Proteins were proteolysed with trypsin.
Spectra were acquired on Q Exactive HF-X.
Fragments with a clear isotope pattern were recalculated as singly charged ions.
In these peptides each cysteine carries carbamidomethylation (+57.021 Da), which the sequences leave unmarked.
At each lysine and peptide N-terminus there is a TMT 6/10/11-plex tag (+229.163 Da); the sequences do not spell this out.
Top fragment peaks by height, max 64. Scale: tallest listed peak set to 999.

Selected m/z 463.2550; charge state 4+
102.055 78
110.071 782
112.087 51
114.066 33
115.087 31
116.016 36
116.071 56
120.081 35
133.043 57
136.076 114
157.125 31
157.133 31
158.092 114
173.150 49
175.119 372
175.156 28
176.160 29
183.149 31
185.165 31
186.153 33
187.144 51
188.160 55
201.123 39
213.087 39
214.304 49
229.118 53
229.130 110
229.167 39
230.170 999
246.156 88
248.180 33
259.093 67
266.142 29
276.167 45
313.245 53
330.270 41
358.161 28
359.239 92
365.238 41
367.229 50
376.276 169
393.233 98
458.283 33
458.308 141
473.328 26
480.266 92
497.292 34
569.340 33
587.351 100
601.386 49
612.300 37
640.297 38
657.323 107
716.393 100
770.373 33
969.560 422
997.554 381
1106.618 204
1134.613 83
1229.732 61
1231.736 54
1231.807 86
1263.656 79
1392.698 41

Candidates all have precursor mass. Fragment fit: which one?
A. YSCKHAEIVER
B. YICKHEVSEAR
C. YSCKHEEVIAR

C, YSCKHEEVIAR. Tally of matched b and y ions: 7 for A, 3 for B and 13 for C.

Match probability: 0.99
Marked peaks: 175.119 = y1 | 246.156 = y2 | 359.239 = y3 | 458.308 = y4 | 587.351 = y5 | 716.393 = y6 | 393.233 = b1 | 480.266 = b2 | 640.297 = b3 | 997.554 = b4 | 1134.613 = b5 | 1263.656 = b6 | 1392.698 = b7 | 158.092 = y1-NH3 | 229.130 = y2-NH3 | 569.340 = y5-H2O | 365.238 = a1 | 612.300 = a3 | 969.560 = a4 | 1106.618 = a5 | 201.123 = EV-CO internal | 229.118 = EV internal | 259.093 = EE internal | 358.161 = EEV internal | 102.055 = imm. E | 110.071 = imm. H | 112.087 = imm. R-NH3 | 133.043 = imm. C(cam) | 136.076 = imm. Y | 230.170 = cleaved tag